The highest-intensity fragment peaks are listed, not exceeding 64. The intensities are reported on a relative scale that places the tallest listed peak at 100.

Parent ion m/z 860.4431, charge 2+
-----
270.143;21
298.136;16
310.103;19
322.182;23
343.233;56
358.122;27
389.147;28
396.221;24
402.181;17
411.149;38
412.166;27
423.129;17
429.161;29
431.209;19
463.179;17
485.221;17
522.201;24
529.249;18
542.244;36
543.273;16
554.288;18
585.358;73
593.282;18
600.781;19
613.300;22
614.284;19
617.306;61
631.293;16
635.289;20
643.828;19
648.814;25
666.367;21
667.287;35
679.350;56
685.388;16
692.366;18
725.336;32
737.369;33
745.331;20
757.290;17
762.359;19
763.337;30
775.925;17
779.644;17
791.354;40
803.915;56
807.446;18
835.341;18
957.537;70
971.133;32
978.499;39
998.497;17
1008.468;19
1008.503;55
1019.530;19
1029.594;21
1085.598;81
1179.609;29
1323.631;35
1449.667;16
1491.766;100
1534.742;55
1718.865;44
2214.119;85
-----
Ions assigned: 343.23 -> y3 +PVK, 585.36 -> y5 +EL, 957.54 -> y8 +C(cam)IV, 1085.60 -> y9 +Q, 666.37 -> y11++ +FV, 1491.77 -> y12 +C(cam), 389.15 -> b3 +IDC(cam), 635.29 -> b5 +FV, 763.34 -> b6 +Q, 737.37 -> y12-H2O++, 745.33 -> b6-H2O, 402.18 -> internal-QC(cam)I, 423.13 -> internal-DC(cam)F, 522.20 -> internal-DC(cam)FV
Peptide: IDC(cam)FVQC(cam)IVELPVK - 99%
Modified residues: carbamidomethylation on C3 and carbamidomethylation on C7; Precursor mass error: -1.1 ppm; Explained intensity: 30%; Backbone bonds with an ion: 6 of 13; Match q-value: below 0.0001; Neutral mass: 1718.872 Da

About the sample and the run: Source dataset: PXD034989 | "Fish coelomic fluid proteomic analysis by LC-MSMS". Peptides were generated by digestion with trypsin. Instrument | timsTOF Pro.